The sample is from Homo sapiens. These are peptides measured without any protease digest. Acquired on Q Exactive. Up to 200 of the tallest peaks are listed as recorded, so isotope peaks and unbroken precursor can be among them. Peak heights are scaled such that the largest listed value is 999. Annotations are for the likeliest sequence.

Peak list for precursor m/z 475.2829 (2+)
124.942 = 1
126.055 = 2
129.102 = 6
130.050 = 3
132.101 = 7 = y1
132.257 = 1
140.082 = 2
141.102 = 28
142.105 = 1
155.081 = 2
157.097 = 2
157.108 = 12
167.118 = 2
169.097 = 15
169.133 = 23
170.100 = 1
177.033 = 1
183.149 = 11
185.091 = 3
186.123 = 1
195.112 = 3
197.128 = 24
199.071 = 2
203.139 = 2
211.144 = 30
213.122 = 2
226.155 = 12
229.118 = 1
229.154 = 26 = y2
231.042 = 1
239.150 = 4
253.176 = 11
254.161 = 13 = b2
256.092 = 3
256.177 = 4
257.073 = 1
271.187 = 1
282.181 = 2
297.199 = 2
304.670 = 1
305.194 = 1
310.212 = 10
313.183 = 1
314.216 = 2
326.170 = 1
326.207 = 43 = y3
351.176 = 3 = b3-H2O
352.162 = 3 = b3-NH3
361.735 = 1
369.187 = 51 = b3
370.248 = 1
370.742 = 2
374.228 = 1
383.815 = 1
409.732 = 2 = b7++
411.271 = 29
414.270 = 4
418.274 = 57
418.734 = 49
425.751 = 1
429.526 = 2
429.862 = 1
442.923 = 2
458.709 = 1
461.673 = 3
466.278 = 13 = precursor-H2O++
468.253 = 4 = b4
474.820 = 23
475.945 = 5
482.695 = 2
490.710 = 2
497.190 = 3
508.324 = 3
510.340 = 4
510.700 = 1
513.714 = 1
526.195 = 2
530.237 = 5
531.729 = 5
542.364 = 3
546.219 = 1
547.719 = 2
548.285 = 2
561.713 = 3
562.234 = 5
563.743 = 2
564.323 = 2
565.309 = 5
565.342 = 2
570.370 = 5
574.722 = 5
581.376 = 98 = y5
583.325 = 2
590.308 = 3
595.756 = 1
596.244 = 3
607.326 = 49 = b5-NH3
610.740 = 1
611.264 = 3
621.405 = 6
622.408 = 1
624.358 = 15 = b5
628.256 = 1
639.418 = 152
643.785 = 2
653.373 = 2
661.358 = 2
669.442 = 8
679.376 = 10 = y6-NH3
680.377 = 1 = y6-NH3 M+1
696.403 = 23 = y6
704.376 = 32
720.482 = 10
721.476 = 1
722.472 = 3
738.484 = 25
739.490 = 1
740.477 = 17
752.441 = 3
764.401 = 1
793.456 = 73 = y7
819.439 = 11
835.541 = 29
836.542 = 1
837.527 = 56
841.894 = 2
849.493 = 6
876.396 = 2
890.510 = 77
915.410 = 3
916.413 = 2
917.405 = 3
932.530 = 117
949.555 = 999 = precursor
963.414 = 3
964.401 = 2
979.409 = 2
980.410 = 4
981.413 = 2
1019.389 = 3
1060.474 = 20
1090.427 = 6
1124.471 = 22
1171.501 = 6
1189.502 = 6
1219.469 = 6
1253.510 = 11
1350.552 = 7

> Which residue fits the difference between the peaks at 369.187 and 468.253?
Observed 99.066, residue mass 99.068, matched to valine (V).

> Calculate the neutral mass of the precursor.
Take the m/z, subtract 1.00728, multiply what remains by 2, and you get 948.551 Da.

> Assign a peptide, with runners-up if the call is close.
1. RPDVRPPL (high)
Apparently also in the isolation window: IPVPKGKPL (2+, m/z 474.82): 211.144 (b2), 310.212 (b3), 414.270 (y4), 542.364 (y5), 639.418 (y6), 738.484 (y7), 835.541 (y8)